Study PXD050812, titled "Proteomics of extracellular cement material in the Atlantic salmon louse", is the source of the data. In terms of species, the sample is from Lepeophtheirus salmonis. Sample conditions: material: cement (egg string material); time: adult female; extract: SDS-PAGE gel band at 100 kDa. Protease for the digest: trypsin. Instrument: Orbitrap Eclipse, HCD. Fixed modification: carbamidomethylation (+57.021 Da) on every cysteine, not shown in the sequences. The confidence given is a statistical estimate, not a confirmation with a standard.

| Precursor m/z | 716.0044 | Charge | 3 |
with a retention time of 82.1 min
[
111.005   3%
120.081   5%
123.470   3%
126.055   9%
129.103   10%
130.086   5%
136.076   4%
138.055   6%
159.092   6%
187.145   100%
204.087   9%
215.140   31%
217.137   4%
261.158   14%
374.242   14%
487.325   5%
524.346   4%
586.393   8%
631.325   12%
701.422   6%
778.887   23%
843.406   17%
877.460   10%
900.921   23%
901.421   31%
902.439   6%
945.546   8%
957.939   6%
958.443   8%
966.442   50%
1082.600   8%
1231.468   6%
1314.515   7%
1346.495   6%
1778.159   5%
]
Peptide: TLMDEGECQHMIDVLLNK [0.99]
Mods: only the fixed ones
Chemical formula: C89H148N24O31S3
Monoisotopic mass: 2144.9904 Da
Precursor error: +0.4 ppm
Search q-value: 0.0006
Precursor neutral mass: 2144.991 Da
Order taken from the database: T1-L2, G6-Q9, M11-I12, N17-K18
Annotated peaks:
| m/z | ion |
|---|---|
| 129.103 | y1-H2O |
| 130.086 | y1-NH3 |
| 187.145 | a2 |
| 215.140 | b2 |
| 261.158 | y2 |
| 374.242 | y3 |
| 487.325 | y4 |
| 586.393 | y5 |
| 701.422 | y6 |
| 778.887 | y13++ |
| 843.406 | y14++ |
| 900.921 | y15++ |
| 901.421 | y15++ isotope |
| 945.546 | y8 |
| 957.939 | y16-NH3++ |
| 958.443 | y16-NH3++ isotope |
| 966.442 | y16++ |
| 1082.600 | y9 |